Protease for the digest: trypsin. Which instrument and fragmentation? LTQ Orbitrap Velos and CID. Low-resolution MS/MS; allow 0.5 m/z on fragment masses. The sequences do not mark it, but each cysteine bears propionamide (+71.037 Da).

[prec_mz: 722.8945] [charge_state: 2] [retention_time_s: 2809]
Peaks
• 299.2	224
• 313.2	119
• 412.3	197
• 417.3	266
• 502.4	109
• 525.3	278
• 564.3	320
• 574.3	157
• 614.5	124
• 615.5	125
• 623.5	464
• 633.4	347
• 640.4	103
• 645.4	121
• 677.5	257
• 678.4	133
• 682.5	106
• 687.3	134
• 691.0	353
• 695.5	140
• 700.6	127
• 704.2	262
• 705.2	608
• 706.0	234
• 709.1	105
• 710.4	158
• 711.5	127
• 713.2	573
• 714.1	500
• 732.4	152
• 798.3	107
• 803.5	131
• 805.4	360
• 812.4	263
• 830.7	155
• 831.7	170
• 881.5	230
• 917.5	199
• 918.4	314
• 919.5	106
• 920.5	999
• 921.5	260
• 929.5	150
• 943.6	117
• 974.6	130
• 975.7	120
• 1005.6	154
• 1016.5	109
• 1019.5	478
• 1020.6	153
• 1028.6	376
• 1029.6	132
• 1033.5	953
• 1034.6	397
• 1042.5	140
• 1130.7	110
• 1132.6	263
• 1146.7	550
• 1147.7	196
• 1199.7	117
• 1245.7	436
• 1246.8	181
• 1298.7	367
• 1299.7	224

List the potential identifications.
AQLLTDAVMVQGAK
Chance of being right: 0.99

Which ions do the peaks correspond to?
313.2  b3
502.4  y5
623.5  y12++
633.4  y6
732.4  y7
803.5  y8
812.4  b8
918.4  y9
919.5  y9 iso1
943.6  b9
1019.5  y10
1020.6  y10 iso1
1042.5  b10
1132.6  y11
1245.7  y12
1246.8  y12 iso1
1298.7  b13
1299.7  b13 iso1

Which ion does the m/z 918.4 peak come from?
Ion: y9. m/z: 918.4. Corresponds to the last 9 residues (DAVMVQGAK), charge 1+.